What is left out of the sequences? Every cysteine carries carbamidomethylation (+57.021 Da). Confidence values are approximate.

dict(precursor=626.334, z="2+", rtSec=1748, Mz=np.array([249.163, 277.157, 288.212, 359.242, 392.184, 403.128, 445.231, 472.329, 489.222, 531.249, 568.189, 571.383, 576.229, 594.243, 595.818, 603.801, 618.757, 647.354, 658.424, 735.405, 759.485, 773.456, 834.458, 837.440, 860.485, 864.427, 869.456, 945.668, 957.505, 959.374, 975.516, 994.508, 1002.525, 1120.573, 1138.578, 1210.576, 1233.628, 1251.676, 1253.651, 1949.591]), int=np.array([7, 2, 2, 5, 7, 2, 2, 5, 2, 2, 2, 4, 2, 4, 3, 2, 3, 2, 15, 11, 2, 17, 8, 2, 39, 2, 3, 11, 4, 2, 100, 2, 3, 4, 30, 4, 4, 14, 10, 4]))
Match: LYDSDSVLALR (0.99)
PTMs: none; Chemical formula: C55H90N14O19; Calculated mass: 1250.6507 Da; Intensity explained: 69%; Cleavages seen: 7 of 10; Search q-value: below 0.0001; Measured neutral mass: 1250.653 Da; Stretches of unproven order: S6-V7, A9-R11
Assigned peaks:
ion	m/z
a2	249.163
b2	277.157
y3	359.242
b3	392.184
y4	472.329
b5-H2O	576.229
b5	594.243
y6	658.424
y7	773.456
y8	860.485
y9-H2O	957.505
y9	975.516
y10-H2O	1120.573
y10	1138.578

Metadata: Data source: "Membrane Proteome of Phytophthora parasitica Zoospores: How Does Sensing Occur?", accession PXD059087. The sample analysed here came from Phytophthora nicotianae. Sample details: material: zoospore flagella membrane fraction; time: zoospore stage; medium: V8 liquid medium, then 2% water agar for 7 days, zoospores released in water; extract: membrane-enriched (Mem-PER), SDS-PAGE gel band in-gel tryptic digest. Digested with trypsin. MS used: timsTOF Pro.